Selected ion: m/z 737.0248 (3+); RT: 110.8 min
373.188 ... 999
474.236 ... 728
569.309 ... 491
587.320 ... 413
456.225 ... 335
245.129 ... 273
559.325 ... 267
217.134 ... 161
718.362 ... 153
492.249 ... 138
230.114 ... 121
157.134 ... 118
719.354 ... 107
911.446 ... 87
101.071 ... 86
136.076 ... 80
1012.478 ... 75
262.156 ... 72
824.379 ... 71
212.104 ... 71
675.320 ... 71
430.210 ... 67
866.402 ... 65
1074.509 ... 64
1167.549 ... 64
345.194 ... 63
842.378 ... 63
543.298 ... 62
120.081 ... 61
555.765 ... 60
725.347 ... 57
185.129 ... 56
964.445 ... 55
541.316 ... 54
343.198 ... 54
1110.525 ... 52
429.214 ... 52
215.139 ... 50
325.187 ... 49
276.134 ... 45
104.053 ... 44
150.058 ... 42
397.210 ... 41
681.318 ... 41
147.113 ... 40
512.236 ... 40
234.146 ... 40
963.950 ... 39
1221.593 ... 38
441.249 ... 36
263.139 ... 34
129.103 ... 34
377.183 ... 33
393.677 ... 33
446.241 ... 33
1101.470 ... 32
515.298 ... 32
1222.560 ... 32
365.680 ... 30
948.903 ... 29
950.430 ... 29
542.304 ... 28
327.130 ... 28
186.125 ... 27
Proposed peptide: LAPNDQYK(cm)FYSVNVDYSK (unlikely)
Precursor neutral mass: 2208.053 Da
Fragment assignments: y8 2+ = 456.225 | a2 = 157.134 | y8 = 911.446 | imm Q = 101.071 | imm Y = 136.076 | y9 = 1074.509 | imm F = 120.081 | y6 = 725.347 | b2 = 185.129 | y15 2+ = 964.445 | y3 = 397.210 | y1 = 147.113 | y4 = 512.236 | y2 = 234.146 | y10 = 1221.593 | y1-H2O = 129.103

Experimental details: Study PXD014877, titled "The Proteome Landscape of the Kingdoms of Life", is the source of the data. The sample: organism: Gallus gallus; fraction: high-pH fraction 7. The protein sample was treated with trypsin for digestion. Instrument used: Q Exactive. Fragmentation used: HCD.